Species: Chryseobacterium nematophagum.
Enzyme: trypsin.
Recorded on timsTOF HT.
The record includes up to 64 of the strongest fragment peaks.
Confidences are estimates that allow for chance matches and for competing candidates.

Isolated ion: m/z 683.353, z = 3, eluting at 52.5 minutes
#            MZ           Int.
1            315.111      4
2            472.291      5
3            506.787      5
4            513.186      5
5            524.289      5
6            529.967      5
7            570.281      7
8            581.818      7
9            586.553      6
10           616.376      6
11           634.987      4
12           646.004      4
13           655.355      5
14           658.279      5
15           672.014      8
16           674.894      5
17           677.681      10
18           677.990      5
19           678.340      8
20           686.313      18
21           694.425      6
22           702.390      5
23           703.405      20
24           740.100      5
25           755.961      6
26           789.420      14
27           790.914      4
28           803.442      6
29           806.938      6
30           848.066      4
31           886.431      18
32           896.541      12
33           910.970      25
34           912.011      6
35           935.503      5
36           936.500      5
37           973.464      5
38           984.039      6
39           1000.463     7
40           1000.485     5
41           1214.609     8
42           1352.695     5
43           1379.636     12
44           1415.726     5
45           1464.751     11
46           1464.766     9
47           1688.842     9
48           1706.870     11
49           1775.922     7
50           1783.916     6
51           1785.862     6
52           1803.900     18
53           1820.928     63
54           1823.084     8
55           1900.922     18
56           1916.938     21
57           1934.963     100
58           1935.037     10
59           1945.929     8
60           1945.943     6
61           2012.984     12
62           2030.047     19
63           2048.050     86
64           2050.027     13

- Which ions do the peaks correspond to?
  b10++ at 581.82; p-NH3+++ at 677.68; y5 at 686.31; y13++ at 789.42; y7 at 886.43; y15++ at 910.97; b8 at 935.50; b8 iso1 at 936.50; y8 at 1000.46; y10 at 1214.61; y12 at 1464.75; y14-H2O at 1688.84; y14 at 1706.87; y15-NH3 at 1803.90; y15 at 1820.93; y16-H2O at 1916.94; y16 at 1934.96; p at 2048.05

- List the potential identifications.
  {"INNELLHTLNSLDFYNK": "99%"}